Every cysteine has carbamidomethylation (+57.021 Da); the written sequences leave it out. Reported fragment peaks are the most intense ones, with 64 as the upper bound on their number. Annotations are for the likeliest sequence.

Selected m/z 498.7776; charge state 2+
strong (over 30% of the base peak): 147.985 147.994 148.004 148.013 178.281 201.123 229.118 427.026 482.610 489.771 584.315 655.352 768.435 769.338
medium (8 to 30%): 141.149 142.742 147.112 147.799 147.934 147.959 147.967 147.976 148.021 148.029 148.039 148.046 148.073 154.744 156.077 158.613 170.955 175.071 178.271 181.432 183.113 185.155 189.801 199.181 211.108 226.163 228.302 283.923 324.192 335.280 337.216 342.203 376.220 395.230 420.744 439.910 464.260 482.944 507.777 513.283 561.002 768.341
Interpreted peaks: 147.112 = y1 | 376.220 = y3 | 513.283 = y4 | 584.315 = y5 | 655.352 = y6 | 768.435 = y7 | 229.118 = b2 | 342.203 = b3 | 211.108 = b2-H2O | 324.192 = b3-H2O | 395.230 = b4-H2O | 201.123 = a2 | 489.771 = parent-H2O++
Possible sequences: {"EVLAAHTQK": 0.99}
Elemental formula: C43H73N13O14
Monoisotopic mass: 995.5400 Da
Precursor error: +0.7 ppm
Bond coverage: 6 of 8
Observed mass: 995.541 Da
Stretches of unproven order: E1-V2, T7-Q8

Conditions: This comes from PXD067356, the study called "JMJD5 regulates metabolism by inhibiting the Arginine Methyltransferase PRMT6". Organisms in this study: Homo sapiens and Mus musculus. The sample: genotype: JMJD5 catalytically dead mutant. The digesting enzyme was trypsin. The mass spectrometer used was Orbitrap Fusion Lumos, with HCD as the fragmentation method.